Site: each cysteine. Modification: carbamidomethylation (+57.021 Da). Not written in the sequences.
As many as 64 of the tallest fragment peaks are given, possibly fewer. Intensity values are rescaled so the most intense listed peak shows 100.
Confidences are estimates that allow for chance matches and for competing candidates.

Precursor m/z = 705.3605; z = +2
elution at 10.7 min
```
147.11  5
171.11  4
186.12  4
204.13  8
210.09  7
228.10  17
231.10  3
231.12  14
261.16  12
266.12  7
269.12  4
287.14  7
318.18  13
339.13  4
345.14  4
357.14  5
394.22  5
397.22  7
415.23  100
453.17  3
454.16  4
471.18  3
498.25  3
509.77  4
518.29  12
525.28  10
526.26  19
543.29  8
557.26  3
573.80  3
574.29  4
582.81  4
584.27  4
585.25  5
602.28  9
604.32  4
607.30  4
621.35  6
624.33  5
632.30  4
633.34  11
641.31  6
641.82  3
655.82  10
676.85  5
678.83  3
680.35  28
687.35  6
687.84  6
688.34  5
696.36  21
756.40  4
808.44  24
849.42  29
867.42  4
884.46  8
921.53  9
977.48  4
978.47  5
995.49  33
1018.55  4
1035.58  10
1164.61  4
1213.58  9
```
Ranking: {"GSTENLKHQPGGGK": 0.99}
Elemental formula: C58H96N20O21
Share of listed intensity explained: 77%
Bond coverage: 13 of 13
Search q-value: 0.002
Source protein: Microtubule-associated protein tau (MAPT, P10636)
Protein positions: 578-591
Organism: Homo sapiens
Observed mass: 1408.706 Da
Specificity: one end was not made by the enzyme
Fragment ions:
```
147.11  5 y1
171.11  4 n/a
186.12  4 y2-H2O
204.13  8 y2
210.09  7 n/a
228.10  17 b3-H2O
231.10  3 internal-TE
231.12  14 n/a
261.16  12 y3
266.12  7 internal-HQ
269.12  4 internal-PGGG
287.14  7 n/a
318.18  13 y4
339.13  4 n/a
345.14  4 internal-TEN
357.14  5 b4-H2O
394.22  5 internal-KHQ
397.22  7 n/a
415.23  100 y5
453.17  3 n/a
454.16  4 n/a
471.18  3 b5-H2O
498.25  3 b9++
509.77  4 y10-NH3++
518.29  12 y10++
525.28  10 n/a
526.26  19 y6-NH3
543.29  8 y6
557.26  3 n/a
573.80  3 y11-H2O++
574.29  4 y11-NH3++
582.81  4 y11++
584.27  4 b6-H2O
585.25  5 b6-NH3
602.28  9 b6
604.32  4 n/a
607.30  4 n/a
621.35  6 n/a
624.33  5 y12-H2O++
632.30  4 b13++
633.34  11 y12++
641.31  6 n/a
641.82  3 n/a
655.82  10 n/a
676.85  5 y13++
678.83  3 n/a
680.35  28 y7
687.35  6 n/a
687.84  6 n/a
688.34  5 n/a
696.36  21 parent-H2O++
756.40  4 n/a
808.44  24 y8
849.42  29 b8-H2O
867.42  4 b8
884.46  8 n/a
921.53  9 y9
977.48  4 b9-H2O
978.47  5 b9-NH3
995.49  33 b9
1018.55  4 y10-NH3
1035.58  10 y10
1164.61  4 y11
1213.58  9 n/a
```

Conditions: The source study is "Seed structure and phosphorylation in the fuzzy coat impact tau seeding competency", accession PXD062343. This sample is of Homo sapiens origin. The study asks how tau filament core structure and phosphorylation of the disordered fuzzy coat affect tau seeding in primary neurons and mice. For the proteomics part, tau was phosphorylated in vitro with single kinases (CK1 delta, GSK3 beta, SAPK4) or a combination of all three. Excised gel bands were analysed by LC-MS/MS to map phosphorylation sites against untreated tau, with one run per treatment. Sample conditions: treatment: SAPK4 (MAPK13) kinase. The proteins had been digested by trypsin. Instrument: Orbitrap Exploris 480; fragmentation: HCD.